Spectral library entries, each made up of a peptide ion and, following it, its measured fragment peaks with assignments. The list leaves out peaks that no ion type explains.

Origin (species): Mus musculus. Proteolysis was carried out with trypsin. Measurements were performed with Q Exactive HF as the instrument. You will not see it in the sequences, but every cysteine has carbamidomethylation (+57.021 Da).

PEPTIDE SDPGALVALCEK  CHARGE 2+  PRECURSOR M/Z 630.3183
m/z: 129.102 Int.: 1000 y1-H2O, m/z: 147.113 Int.: 404 y1, m/z: 226.119 Int.: 327 internal PGA,
m/z: 529.288 Int.: 330 y10^2, m/z: 620.307 Int.: 497 y5, m/z: 719.375 Int.: 389 y6,
m/z: 903.494 Int.: 427 y8, m/z: 960.517 Int.: 275 y9
P(correct): 99%

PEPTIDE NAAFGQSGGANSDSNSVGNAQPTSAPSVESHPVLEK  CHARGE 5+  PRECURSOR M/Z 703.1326
m/z: 101.071 Int.: 190 immonium Q, m/z: 120.081 Int.: 89 immonium F, m/z: 129.102 Int.: 40 y1-H2O,
m/z: 130.086 Int.: 33 y1-NH3, m/z: 141.066 Int.: 47 internal SA-H2O, m/z: 147.113 Int.: 49 y1,
m/z: 158.092 Int.: 246 a2, m/z: 159.076 Int.: 26 internal SA, m/z: 169.061 Int.: 33 b2-NH3,
m/z: 171.113 Int.: 99 internal PT-CO, m/z: 172.072 Int.: 217 internal GN, m/z: 186.087 Int.: 668 b2,
m/z: 199.108 Int.: 152 internal PT, m/z: 200.103 Int.: 50 internal AQ, m/z: 202.083 Int.: 44 internal NS,
m/z: 219.113 Int.: 31 internal AF, m/z: 229.130 Int.: 129 a3, m/z: 239.114 Int.: 35 b3-H2O,
m/z: 240.097 Int.: 45 b3-NH3, m/z: 243.109 Int.: 222 internal GAN, m/z: 257.124 Int.: 521 b3,
m/z: 268.129 Int.: 85 internal PTS-H2O, m/z: 276.155 Int.: 30 y2, m/z: 286.140 Int.: 92 internal PTS,
m/z: 314.145 Int.: 31 internal NAQ, m/z: 354.141 Int.: 36 internal ESH, m/z: 357.176 Int.: 197 internal PTSA,
m/z: 371.168 Int.: 31 internal GNAQ, m/z: 387.163 Int.: 50 b4-NH3, m/z: 389.238 Int.: 42 y3,
m/z: 404.192 Int.: 158 b4, m/z: 453.209 Int.: 30 internal VESH, m/z: 461.213 Int.: 28 b5,
m/z: 526.611 Int.: 295 y15^3, m/z: 572.243 Int.: 49 b6-NH3, m/z: 585.360 Int.: 262 y5,
m/z: 589.271 Int.: 94 b6, m/z: 611.327 Int.: 431 y11^2, m/z: 637.295 Int.: 28 internal PSVESH,
m/z: 646.847 Int.: 30 y12^2, m/z: 647.348 Int.: 46 y12^2 iso1, m/z: 676.303 Int.: 37 b7,
m/z: 681.357 Int.: 32 y13-H2O^2, m/z: 690.360 Int.: 103 y13^2, m/z: 690.861 Int.: 120 y13^2 iso1,
m/z: 740.884 Int.: 37 y14^2, m/z: 741.382 Int.: 51 y14^2 iso1, m/z: 780.403 Int.: 91 y15-H2O^2,
m/z: 780.906 Int.: 130 y15-NH3^2, m/z: 789.412 Int.: 1000 y15^2, m/z: 790.352 Int.: 41 b9,
m/z: 809.449 Int.: 98 y7, m/z: 844.436 Int.: 39 y16-H2O^2, m/z: 844.931 Int.: 129 y16-NH3^2,
m/z: 861.388 Int.: 40 b10, m/z: 938.490 Int.: 154 y8, m/z: 974.492 Int.: 40 y19^2,
m/z: 974.993 Int.: 81 y19^2 iso1, m/z: 1037.562 Int.: 31 y9, m/z: 1124.587 Int.: 37 y10,
m/z: 1160.459 Int.: 27 b13-NH3, m/z: 1221.647 Int.: 592 y11, m/z: 1292.676 Int.: 36 y12,
m/z: 1379.716 Int.: 32 y13, m/z: 1380.714 Int.: 44 y13 iso1
P(correct): 99%

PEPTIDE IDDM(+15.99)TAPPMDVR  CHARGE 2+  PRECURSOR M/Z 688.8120
m/z: 175.119 Int.: 116 y1, m/z: 201.123 Int.: 78 a2, m/z: 229.118 Int.: 23 b2,
m/z: 263.069 Int.: 56 internal DM(+15.99), m/z: 274.187 Int.: 386 y2, m/z: 344.144 Int.: 92 b3,
m/z: 346.106 Int.: 48 internal DM(+15.99)T-H2O, m/z: 357.684 Int.: 47 y6^2, m/z: 364.116 Int.: 27 internal DM(+15.99)T,
m/z: 378.096 Int.: 63 internal DDM(+15.99), m/z: 389.215 Int.: 17 y3, m/z: 441.180 Int.: 59 internal PPMD,
m/z: 479.144 Int.: 16 internal DDM(+15.99)T, m/z: 491.181 Int.: 27 b4, m/z: 574.217 Int.: 25 b5-H2O,
m/z: 617.310 Int.: 98 y5, m/z: 645.254 Int.: 46 b6-H2O, m/z: 696.352 Int.: 17 y6-H2O,
m/z: 697.335 Int.: 28 y6-NH3, m/z: 714.360 Int.: 1000 y6, m/z: 785.399 Int.: 197 y7,
m/z: 886.446 Int.: 163 y8, m/z: 1033.483 Int.: 17 y9
P(correct): 99%

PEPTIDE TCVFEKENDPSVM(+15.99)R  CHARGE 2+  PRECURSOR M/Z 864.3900
m/z: 262.085 Int.: 433 b2, m/z: 361.153 Int.: 367 b3, m/z: 541.310 Int.: 562 y5-CH4SO,
m/z: 546.260 Int.: 62 y9^2, m/z: 605.308 Int.: 863 y5, m/z: 832.392 Int.: 1000 precursor-CH4SO^2,
m/z: 834.378 Int.: 72 y7, m/z: 894.401 Int.: 191 b7, m/z: 899.417 Int.: 89 y8-CH4SO,
m/z: 963.416 Int.: 212 y8, m/z: 1091.510 Int.: 117 y9, m/z: 1123.471 Int.: 503 b9,
m/z: 1220.558 Int.: 81 y10, m/z: 1303.620 Int.: 194 y11-CH4SO, m/z: 1367.625 Int.: 227 y11
P(correct): 99%